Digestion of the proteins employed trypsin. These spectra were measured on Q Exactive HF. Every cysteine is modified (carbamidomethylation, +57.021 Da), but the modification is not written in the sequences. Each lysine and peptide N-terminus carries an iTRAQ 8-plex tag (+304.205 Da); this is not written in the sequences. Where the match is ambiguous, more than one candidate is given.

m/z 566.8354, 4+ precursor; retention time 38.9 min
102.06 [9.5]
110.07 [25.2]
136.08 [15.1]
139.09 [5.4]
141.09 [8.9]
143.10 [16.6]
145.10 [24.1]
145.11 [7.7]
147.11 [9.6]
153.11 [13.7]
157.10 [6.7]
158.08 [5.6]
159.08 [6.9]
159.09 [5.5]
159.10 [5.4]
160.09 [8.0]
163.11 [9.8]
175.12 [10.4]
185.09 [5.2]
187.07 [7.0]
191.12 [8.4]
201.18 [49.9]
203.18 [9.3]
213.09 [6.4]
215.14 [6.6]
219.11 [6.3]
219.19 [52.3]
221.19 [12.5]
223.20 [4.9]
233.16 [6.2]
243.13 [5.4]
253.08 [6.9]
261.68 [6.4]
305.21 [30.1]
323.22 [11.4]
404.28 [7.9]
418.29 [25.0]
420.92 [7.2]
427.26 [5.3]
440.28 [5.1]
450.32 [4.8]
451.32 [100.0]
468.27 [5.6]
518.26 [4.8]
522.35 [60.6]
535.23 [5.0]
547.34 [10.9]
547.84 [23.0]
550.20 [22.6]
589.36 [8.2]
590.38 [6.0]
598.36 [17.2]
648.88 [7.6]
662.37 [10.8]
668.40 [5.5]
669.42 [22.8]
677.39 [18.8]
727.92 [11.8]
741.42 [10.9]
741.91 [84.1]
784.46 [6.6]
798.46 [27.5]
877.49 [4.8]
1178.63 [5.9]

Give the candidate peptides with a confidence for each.
#1 LEDKTTGELFAK 99%

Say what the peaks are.
* 451.32 = y(1)
* 741.91 = b(8)^2
* 522.35 = y(2)
* 305.21 = tag ion
* 798.46 = b(9)^2
* 418.29 = b(1)
* 547.84 = b(4)^2
* 669.42 = y(3)
* 677.39 = b(7)^2
* 598.36 = b(5)^2
* 547.34 = b(2)
* 662.37 = b(3)
* 102.06 = E immonium
* 191.12 = internal FA-CO
* 589.36 = b(5)-H2O^2
* 648.88 = b(6)^2
* 187.07 = internal GE
* 159.08 = internal TG
* 215.14 = internal EL-CO
* 261.68 = y(2)^2
* 219.11 = internal FA
* 243.13 = internal EL

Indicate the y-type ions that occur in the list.
y1, y2 and y3.

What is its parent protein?
Putative NECAP-like protein (C7M84_025135, A0A423TZ39), residues 57 to 68.